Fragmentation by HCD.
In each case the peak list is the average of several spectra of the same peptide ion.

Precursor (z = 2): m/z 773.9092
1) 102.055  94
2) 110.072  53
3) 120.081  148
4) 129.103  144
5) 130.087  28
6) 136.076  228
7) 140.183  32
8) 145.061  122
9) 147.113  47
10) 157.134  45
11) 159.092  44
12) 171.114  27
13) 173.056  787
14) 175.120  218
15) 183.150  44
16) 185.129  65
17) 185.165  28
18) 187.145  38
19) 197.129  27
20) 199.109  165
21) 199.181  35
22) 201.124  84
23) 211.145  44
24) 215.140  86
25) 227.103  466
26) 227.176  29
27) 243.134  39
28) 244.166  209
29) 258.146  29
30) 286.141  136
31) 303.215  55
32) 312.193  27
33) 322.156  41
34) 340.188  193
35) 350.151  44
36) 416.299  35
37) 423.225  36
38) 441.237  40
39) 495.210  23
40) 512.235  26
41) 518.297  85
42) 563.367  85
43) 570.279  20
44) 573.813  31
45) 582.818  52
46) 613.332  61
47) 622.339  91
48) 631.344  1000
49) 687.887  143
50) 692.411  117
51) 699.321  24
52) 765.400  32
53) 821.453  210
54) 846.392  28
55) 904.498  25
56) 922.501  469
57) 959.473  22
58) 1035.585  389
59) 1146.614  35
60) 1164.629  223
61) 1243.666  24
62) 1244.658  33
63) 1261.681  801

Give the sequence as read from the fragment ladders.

The precursor at m/z 773.9092 with charge 2+ has a neutral mass of 1545.804 Da.

y ladder (C-terminus first), start = water + proton (19.018):
y1 175.120: +156.102 = R
y2 303.215: +128.095 = K
y3 416.299: +113.084 = L/I
y4 563.367: +147.068 = F
y5 692.411: +129.044 = E
y6 821.453: +129.042 = E
y7 922.501: +101.048 = T
y8 1035.585: +113.084 = L/I
y9 1164.629: +129.044 = E
y10 1261.681: +97.052 = P
MH+ - last y ion: 285.13 = a gap that could be E + R, or V + W

We read the b series from the N-terminus, starting from a proton (1.007):
b 173.056: +172.049 = a gap that could be D + G
b 286.141: +113.085 = L/I
b 512.235: +226.094 = a gap that could be E + P

Result: (172.049 Da)LPELTEEFLKR, incomplete where a mass is shown. L stands for leucine or isoleucine, which have the same mass.

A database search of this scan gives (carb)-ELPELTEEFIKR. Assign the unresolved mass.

The gap of 172.049 is (carb)-E, calculated 172.048.
Peptide mass: 1545.804 Da (calculated).

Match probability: 99%
Matched peaks:
* 102.055 = E immonium
* 120.081 = F immonium
* 145.061 = a1
* 173.056 = b1
* 175.120 = y1
* 183.150 = internal LP-CO
* 187.145 = internal LT-CO
* 197.129 = internal LT-H2O
* 199.109 = internal PE-CO
* 211.145 = internal LP
* 215.140 = internal LT
* 227.103 = internal PE
* 243.134 = internal EL
* 258.146 = a2
* 286.141 = b2
* 303.215 = y2
* 340.188 = internal LPE
* 416.299 = y3
* 441.237 = internal PELT
* 512.235 = b4
* 518.297 = y8²⁺
* 563.367 = y4
* 570.279 = internal PELTE
* 573.813 = y9-H2O²⁺
* 582.818 = y9²⁺
* 622.339 = y10-H2O²⁺
* 631.344 = y10²⁺
* 687.887 = y11²⁺
* 692.411 = y5
* 699.321 = internal PELTEE
* 765.400 = precursor-NH3²⁺
* 821.453 = y6
* 904.498 = y7-H2O
* 922.501 = y7
* 1035.585 = y8
* 1146.614 = y9-H2O
* 1164.629 = y9
* 1243.666 = y10-H2O
* 1244.658 = y10-NH3
* 1261.681 = y10